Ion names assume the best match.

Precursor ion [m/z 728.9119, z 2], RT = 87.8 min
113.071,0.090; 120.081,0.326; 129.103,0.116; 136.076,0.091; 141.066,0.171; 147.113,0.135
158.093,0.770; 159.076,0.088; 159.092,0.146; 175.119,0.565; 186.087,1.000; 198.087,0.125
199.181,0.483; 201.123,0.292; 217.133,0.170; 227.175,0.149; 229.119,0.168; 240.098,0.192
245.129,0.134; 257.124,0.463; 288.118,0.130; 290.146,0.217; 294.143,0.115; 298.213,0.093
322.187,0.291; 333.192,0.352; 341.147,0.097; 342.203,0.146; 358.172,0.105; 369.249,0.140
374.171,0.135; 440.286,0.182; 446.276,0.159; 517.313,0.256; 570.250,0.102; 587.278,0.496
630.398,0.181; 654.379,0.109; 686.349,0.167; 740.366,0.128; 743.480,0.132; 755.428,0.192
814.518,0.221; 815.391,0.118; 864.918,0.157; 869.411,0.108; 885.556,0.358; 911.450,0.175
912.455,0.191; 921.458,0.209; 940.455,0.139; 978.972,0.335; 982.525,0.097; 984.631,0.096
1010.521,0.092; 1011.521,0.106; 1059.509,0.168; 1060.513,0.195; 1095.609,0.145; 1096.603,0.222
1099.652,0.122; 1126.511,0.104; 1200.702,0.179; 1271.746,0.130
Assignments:
186.087	b2
158.093	a2
257.124	b3
885.556	y8
333.192	y2
517.313	y4
814.518	y7
240.098	b3-NH3
630.398	y5
1200.702	y11
446.276	y3
159.092	imm. W
369.249	internal AALL
147.113	y1
743.480	y6
1271.746	y12
288.118	internal ATD
1099.652	y10
129.103	y1-H2O
358.172	b4
341.147	b4-NH3
984.631	y9
298.213	internal ALL
Leading candidate: NAATDVAALLALWK
Estimated confidence: 0.99
Precursor mass error: +0.5 ppm
Share of listed intensity explained: 42%
Backbone bonds with an ion: 12 of 13
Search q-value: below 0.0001
Organism: Phaeodactylum tricornutum
Precursor neutral mass: 1455.809 Da

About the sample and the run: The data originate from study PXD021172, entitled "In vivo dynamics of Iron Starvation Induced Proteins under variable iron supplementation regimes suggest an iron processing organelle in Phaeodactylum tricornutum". The sample was sourced from Phaeodactylum tricornutum. Sample details: material: cells. The digestion used trypsin. Note that the instrument was Q Exactive Plus.